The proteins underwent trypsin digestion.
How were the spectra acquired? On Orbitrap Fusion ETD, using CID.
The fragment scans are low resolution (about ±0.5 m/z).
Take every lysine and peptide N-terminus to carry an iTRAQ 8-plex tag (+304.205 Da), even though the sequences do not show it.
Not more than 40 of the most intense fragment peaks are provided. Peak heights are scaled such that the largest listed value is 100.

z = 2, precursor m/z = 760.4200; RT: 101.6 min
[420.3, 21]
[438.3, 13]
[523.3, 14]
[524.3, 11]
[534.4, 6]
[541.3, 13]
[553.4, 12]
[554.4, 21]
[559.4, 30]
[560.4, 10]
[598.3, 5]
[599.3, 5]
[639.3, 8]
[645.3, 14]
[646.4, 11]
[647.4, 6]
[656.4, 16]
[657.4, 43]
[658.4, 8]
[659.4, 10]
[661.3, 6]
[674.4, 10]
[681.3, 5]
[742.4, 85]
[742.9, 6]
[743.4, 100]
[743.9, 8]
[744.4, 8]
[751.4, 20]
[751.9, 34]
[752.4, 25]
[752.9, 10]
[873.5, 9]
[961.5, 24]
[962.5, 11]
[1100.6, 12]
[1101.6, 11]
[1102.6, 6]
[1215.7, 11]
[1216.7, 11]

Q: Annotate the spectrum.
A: 559.4 is y5, 674.4 is y6, 873.5 is y8, 1100.6 is y10, 420.3 is b1, 534.4 is b2, 647.4 is b3, 961.5 is b6, 541.3 is y5-H2O, 656.4 is y6-H2O, 657.4 is y6-NH3, 751.9 is precursor-H2O^2, 560.4 is y5+i, 658.4 is y6-NH3+i, 962.5 is b6+i, 1101.6 is y10+i

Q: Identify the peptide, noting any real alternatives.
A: DNLAQDLATVR - 0.99

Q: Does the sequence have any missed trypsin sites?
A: None were missed.

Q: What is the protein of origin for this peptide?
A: Glial fibrillary acidic protein (GFAP, P14136), residues 142 to 152.

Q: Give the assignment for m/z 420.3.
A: The ion b1 accounts for m/z 420.3: the first residue (D), charge 1+.

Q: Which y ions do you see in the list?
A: y5, y6, y8 and y10.